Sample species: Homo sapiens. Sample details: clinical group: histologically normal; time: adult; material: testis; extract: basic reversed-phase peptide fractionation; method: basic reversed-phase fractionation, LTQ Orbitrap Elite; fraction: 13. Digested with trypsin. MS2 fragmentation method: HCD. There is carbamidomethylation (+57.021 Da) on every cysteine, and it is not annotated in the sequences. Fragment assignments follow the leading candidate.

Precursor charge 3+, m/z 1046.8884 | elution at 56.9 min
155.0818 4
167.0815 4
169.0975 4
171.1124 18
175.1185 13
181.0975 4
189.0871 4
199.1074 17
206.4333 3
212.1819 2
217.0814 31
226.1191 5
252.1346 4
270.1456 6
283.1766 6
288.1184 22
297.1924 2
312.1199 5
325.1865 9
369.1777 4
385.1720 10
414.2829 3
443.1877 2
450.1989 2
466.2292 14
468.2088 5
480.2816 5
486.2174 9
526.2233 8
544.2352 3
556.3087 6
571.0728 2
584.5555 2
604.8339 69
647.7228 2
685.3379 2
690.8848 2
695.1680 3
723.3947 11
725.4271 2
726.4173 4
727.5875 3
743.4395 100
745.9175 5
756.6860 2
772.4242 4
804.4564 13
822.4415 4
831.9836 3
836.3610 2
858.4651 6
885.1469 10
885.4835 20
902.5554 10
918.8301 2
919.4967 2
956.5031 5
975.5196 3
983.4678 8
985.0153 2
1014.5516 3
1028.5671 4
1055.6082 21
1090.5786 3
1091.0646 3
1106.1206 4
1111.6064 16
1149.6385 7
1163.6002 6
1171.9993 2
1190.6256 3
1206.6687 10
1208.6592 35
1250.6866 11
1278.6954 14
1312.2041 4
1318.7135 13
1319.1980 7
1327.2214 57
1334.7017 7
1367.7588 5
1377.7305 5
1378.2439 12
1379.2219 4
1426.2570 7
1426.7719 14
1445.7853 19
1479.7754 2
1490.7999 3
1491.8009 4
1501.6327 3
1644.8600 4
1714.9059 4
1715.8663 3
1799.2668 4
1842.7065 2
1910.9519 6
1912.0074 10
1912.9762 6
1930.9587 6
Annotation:
y1 +R	175.1185
y7	743.4395
y8 +D	858.4651
y10 +GV	1014.5516
y11 +P	1111.6064
y11++	556.3087
y12 +P	1208.6592
y12++	604.8339
y15++ +PGK	745.9175
y21++	1055.6082
y23++ +ST	1149.6385
y24++ +N	1206.6687
y26++ +GS	1278.6954
y27++ +P	1327.2214
b2 +TD	217.0814
b3 +A	288.1184
b4 +P	385.1720
b5 +T	486.2174
y7-H2O	725.4271
y7-NH3	726.4173
y27-NH3++	1318.7135
b5-H2O	468.2088
b20-H2O	1912.9762
a2	189.0871
internal PG	155.0818
internal AP	169.0975
internal GL	171.1124
internal PT-H2O	181.0975
internal PT	199.1074
internal PPG	252.1346
internal APT	270.1456
internal PGK	283.1766
internal PGVD	369.1777
internal PGSNS	443.1877
internal PPGVD	466.2292
internal PGSNST	544.2352
Peptide: TDAPTPGSNSTPGLRPVPGKPPGVDPLASSLR
Chance of being right: 99%
Alternatives: -
Mods: none | Monoisotopic mass: 3137.6469 Da | Explained intensity: 62% | Species: Homo sapiens